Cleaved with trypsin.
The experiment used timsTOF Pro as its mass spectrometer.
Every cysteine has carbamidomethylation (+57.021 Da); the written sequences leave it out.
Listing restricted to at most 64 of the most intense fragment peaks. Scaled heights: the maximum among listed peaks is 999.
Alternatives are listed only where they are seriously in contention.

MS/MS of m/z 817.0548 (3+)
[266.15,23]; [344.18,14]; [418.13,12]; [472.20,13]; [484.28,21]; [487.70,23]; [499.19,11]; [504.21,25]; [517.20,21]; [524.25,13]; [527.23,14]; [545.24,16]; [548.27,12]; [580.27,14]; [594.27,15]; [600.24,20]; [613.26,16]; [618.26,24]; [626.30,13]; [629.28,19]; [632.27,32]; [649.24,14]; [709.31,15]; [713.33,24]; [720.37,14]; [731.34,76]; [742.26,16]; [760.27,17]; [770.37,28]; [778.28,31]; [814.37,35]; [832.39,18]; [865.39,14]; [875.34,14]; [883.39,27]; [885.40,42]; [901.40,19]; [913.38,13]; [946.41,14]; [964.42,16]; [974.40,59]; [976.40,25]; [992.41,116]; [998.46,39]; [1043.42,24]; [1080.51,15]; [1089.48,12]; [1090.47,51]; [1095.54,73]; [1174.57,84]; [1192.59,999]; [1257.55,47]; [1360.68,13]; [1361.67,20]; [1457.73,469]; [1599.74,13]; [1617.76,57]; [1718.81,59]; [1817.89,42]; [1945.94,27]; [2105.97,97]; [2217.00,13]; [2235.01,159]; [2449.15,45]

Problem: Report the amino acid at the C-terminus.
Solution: K, lysine.

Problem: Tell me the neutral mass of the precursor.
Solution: With 1.00728 as the proton mass, (m/z − 1.00728) × 3 = 2448.143 Da.

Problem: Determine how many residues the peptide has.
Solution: Peptide length = 22 residues.

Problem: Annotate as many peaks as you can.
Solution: 484.28 (y_4), 770.37 (y_7 +NGD), 885.40 (y_8 +D), 1095.54 (y_10 +PI), 548.27 (y_10²⁺), 1192.59 (y_11 +P), 1360.68 (y_13 +PA), 1457.73 (y_14 +P), 1617.76 (y_15 +C), 1718.81 (y_16 +T), 1817.89 (y_17 +V), 1945.94 (y_18 +Q), 2105.97 (y_19 +C), 2235.01 (y_20 +E), 344.18 (b_3 +TIE), 504.21 (b_4 +C), 632.27 (b_5 +Q), 731.34 (b_6 +V), 832.39 (b_7 +T), 992.41 (b_8 +C), 1257.55 (b_11 +PPA), 1599.74 (y_15-H2O), 2217.00 (y_20-H2O), 713.33 (b_6-H2O), 814.37 (b_7-H2O), 974.40 (b_8-H2O), 964.42 (a_8), 2449.15 (p), 266.15 (PPA internal), 418.13 (ECQ internal), 517.20 (ECQV internal), 1361.67 (y_13 isotope)

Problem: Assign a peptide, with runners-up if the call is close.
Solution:
  TIECQVTCPPAPPIDNGDHTVK	99%

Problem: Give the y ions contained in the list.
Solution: y4, y7, y8, y10, y11, y13, y14, y15, y16, y17, y18, y19 and y20.

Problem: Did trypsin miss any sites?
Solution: Zero missed sites.